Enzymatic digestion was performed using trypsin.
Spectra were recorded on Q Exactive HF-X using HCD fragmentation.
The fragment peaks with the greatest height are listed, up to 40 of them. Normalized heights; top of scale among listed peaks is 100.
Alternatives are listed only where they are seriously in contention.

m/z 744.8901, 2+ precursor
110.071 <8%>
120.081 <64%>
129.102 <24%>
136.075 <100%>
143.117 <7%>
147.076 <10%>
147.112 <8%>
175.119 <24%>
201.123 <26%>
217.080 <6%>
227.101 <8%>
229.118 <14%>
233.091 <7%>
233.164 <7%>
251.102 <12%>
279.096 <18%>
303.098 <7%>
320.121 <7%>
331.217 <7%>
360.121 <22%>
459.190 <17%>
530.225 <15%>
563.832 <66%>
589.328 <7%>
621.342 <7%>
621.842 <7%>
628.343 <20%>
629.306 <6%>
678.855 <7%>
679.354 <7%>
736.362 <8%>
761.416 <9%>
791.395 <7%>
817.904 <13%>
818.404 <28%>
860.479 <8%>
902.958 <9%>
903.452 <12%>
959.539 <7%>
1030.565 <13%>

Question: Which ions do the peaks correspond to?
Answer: 147.11 y1 | 589.33 y7 | 761.42 y9 | 860.48 y10 | 959.54 y11 | 303.10 b2 | 360.12 b3 | 459.19 b4 | 530.23 b5 | 129.10 y1-H2O | 201.12 y2-NH3

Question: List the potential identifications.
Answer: (ac)-MEGVAVVTAGSVGAAK [secure, 99%]

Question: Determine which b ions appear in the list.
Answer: b2, b3, b4 and b5.

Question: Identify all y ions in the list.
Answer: y1, y7, y9, y10 and y11.

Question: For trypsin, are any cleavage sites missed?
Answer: No site was missed.

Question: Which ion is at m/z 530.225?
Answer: The signal at m/z 530.225 is annotated b5: the first 5 residues (MEGVA), charge 1+.